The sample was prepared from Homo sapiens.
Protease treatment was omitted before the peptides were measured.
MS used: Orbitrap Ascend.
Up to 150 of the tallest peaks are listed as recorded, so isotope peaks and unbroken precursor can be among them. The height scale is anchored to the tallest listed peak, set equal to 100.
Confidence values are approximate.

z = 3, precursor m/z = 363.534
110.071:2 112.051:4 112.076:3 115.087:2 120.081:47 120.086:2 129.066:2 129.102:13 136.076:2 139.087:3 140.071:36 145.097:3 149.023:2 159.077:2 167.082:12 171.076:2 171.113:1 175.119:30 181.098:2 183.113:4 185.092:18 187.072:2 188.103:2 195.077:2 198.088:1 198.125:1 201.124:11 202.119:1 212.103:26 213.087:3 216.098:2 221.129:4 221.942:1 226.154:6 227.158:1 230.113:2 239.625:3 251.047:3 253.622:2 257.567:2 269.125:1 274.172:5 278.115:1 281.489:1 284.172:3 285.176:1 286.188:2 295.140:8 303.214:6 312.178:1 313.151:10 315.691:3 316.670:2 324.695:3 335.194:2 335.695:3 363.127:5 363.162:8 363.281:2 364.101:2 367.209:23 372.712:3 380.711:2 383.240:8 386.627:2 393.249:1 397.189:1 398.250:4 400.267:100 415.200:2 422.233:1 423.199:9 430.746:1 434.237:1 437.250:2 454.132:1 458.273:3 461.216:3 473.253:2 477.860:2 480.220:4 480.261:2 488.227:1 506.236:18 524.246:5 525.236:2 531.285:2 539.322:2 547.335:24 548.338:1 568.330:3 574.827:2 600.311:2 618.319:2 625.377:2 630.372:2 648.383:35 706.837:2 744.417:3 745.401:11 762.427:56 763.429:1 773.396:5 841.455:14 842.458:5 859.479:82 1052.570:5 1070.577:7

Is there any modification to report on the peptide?
None.

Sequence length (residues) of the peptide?
Its length is 9 residues.

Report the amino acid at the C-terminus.
Arginine, R.

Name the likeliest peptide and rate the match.
QTPNTFPKR
Posterior probability: 0.99
Other possibilities: nothing close

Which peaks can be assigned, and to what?
400.267 [y3], 859.479 [y7], 762.427 [y6], 120.081 [imm. F], 648.383 [y5], 175.119 [y1], 212.103 [b2-H2O], 547.335 [y4], 745.401 [y6-NH3], 313.151 [int TPN], 423.199 [b4-H2O], 295.140 [int TPN-H2O], 383.240 [y3-NH3], 303.214 [y2], 226.154 [int PK], 524.246 [b5-H2O], 274.172 [y4^2], 324.695 [y5^2], 744.417 [y6-H2O], 372.712 [y6-H2O^2], 315.691 [y5-H2O^2], 213.087 [b2-NH3], 216.098 [int NT], 286.188 [y2-NH3], 230.113 [b2], 188.103 [int NT-CO], 630.372 [y5-H2O], 525.236 [b5-NH3], 198.088 [int NT-H2O], 227.158 [int PK iso1], 202.119 [a2], 763.429 [y6 iso1], 548.338 [y4 iso1]